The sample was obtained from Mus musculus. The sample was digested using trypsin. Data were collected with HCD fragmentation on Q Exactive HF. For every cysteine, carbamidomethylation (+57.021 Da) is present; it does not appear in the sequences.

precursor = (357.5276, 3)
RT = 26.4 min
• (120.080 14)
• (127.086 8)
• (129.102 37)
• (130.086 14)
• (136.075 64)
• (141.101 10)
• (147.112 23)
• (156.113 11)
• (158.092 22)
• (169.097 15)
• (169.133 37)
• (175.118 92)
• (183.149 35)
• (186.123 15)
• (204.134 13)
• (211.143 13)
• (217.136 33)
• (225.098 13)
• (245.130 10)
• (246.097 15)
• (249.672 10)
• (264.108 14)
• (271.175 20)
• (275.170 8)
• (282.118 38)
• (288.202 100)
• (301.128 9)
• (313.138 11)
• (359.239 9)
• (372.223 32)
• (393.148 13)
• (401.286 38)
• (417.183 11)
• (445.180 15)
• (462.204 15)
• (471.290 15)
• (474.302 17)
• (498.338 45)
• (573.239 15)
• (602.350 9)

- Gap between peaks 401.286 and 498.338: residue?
  The residue mass of proline (P) is 97.053, which matches the gap of 97.052.

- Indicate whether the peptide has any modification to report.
  No, none to report.

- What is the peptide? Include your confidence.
  GSHYQPILR 0.99

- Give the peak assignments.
  175.118: y1; 288.202: y2; 401.286: y3; 498.338: y4; 249.672: y4^2; 282.118: b3; 445.180: b4; 573.239: b5; 158.092: y1-NH3; 271.175: y2-NH3; 264.108: b3-H2O; 417.183: a4; 183.149: PI-CO internal; 211.143: PI internal; 225.098: SH internal; 301.128: HY internal; 136.075: immonium Y

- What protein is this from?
  DNA (cytosine-5)-methyltransferase 1 (Dnmt1, P13864), residues 1405 to 1413.

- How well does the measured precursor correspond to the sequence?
  We calculate m/z 357.5296, so the error is -5.5 ppm.

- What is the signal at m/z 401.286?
  Peak m/z 401.286 -> y3: the last 3 residues (ILR), charge 1+.

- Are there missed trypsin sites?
  It has none.